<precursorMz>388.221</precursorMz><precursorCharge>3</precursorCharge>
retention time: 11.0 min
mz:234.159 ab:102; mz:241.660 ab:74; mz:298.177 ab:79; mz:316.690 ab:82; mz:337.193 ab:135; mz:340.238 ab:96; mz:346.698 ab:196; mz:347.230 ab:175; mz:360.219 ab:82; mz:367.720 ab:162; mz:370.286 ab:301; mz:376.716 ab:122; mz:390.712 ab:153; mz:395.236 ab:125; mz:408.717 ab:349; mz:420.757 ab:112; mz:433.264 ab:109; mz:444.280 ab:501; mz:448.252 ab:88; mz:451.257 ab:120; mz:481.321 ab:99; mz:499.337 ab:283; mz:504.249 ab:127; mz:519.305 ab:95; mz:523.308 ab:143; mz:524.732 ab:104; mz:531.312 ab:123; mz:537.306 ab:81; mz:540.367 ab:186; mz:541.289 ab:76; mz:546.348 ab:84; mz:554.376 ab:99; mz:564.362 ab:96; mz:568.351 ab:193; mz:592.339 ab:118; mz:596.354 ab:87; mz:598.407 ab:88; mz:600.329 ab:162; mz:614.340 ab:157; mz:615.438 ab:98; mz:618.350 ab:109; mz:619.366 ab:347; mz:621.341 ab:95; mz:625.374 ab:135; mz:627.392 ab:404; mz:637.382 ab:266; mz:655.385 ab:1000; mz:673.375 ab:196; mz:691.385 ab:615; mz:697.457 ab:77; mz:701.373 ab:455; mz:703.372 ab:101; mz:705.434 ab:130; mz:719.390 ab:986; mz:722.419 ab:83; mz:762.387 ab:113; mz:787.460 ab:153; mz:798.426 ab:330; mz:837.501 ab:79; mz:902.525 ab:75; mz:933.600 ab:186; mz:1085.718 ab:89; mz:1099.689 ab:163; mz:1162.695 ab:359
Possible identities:
1) RKIM(+15.99)SSPLSK (strong)
Modifications: oxidation on M4; Elemental formula: C49H91N15O15S; Share of listed intensity explained: 40%; Cleavages seen: 4 of 9; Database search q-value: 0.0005; Observed mass: 1161.641 Da
Peak assignments:
m/z 298.177: int. SPL
m/z 347.230: y3
m/z 370.286: a3
m/z 408.717: b7++
m/z 444.280: y4
m/z 481.321: b4-CH4SO
m/z 531.312: y5
m/z 600.329: y6-H2O
m/z 614.340: b5-H2O
m/z 618.350: y6
m/z 655.385: b6-CH4SO
m/z 701.373: b6-H2O
m/z 719.390: b6
m/z 798.426: b7-H2O

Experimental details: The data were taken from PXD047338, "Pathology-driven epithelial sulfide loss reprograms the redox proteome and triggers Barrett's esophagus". Sample from Homo sapiens. Sample conditions: material: esophageal biopsy. Digest: trypsin. The instrument in this experiment was timsTOF Pro 2.